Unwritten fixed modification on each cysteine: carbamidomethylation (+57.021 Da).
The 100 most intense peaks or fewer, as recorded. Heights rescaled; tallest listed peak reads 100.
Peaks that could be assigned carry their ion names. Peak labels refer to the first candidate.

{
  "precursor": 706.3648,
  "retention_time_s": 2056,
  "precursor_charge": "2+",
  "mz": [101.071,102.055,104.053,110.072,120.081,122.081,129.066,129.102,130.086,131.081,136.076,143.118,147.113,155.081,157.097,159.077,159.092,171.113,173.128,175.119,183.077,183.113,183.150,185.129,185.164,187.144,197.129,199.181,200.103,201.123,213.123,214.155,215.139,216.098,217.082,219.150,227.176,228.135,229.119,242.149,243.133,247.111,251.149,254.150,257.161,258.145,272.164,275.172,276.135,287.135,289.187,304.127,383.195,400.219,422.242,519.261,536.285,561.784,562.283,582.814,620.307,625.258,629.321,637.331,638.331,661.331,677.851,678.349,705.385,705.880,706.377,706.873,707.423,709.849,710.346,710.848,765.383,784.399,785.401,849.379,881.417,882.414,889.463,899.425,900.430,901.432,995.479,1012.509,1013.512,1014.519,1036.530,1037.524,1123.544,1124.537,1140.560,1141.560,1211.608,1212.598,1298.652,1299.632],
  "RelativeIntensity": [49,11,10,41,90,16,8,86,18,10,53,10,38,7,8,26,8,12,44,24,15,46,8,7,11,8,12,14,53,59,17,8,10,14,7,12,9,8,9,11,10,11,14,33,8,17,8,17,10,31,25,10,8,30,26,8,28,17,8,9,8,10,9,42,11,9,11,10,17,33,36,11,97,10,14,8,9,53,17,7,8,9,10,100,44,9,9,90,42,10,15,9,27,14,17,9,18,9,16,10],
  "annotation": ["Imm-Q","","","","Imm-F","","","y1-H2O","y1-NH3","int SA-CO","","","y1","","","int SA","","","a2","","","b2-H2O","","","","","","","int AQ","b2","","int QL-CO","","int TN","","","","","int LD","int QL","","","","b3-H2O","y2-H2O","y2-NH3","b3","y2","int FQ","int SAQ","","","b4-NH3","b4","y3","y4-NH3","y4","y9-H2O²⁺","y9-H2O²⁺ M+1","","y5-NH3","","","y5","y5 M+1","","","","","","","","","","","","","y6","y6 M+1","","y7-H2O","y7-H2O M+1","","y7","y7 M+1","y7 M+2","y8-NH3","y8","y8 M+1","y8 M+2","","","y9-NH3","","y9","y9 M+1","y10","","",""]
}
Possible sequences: {"LSAQLDFTNFQK": 0.99}
PTMs: none | Elemental formula: C64H98N16O20 | Calculated monoisotopic mass: 1410.7143 Da | Error: +0.5 ppm | Explained intensity: 63% | Cleavages seen: 10 of 11 | Observed mass: 1410.715 Da | Stretches of unproven order: L1-S2

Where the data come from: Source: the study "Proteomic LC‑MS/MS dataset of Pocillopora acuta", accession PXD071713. Sample: Pocillopora acuta. Sample details: material: whole larvae (pool of 10); time: stage 4 settler. Digestion protease: trypsin. Mass spectrometer: Q Exactive HF. Fragmentation method: HCD.